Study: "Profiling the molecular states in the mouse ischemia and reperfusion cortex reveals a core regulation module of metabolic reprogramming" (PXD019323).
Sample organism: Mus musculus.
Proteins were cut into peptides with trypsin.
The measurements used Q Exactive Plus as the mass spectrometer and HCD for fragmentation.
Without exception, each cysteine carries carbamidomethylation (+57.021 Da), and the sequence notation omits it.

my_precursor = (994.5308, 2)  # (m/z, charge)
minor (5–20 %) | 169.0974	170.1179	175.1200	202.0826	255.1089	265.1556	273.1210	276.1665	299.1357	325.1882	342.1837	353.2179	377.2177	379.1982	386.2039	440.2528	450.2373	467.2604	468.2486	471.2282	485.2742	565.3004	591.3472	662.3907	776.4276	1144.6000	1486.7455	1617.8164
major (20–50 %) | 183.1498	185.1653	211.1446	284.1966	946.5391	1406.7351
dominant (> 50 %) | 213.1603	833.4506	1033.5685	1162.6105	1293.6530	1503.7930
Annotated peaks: 175.1200 y1, 183.1498 internal PI-28, 185.1653 a2, 202.0826 internal SN, 211.1446 internal PI, 213.1603 b2, 255.1089 internal ASN-18, 273.1210 internal ASN, 276.1665 y2, 284.1966 b3, 299.1357 internal SNP, 325.1882 internal NPI, 342.1837 internal PIM, 353.2179 b4-18, 377.2177 y3, 386.2039 internal LASN, 467.2604 b5-18, 468.2486 b5-17, 471.2282 internal PIME, 485.2742 b5, 565.3004 b6-17, 591.3472 y4, 662.3907 y5, 776.4276 y6, 833.4506 y7, 946.5391 y8, 1033.5685 y9, 1144.6000 y10-18, 1162.6105 y10, 1293.6530 y11, 1406.7351 y12, 1486.7455 y13-17, 1503.7930 y13, 1617.8164 y14
Putative peptide: VLASNPIMESIGNAK[+86.0368]TTR (90%)
Modified residues: hydroxyisobutyrylation on K15 | Calculated monoisotopic mass: 1987.0408 Da | Explained intensity: 93% | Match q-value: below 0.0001 | Protein: Unconventional myosin-Va (Myo5a, Q99104) | Protein positions: 196-213 | Taxon: Mus musculus | Neutral mass: 1987.047 Da | Order taken from the database: V1-L2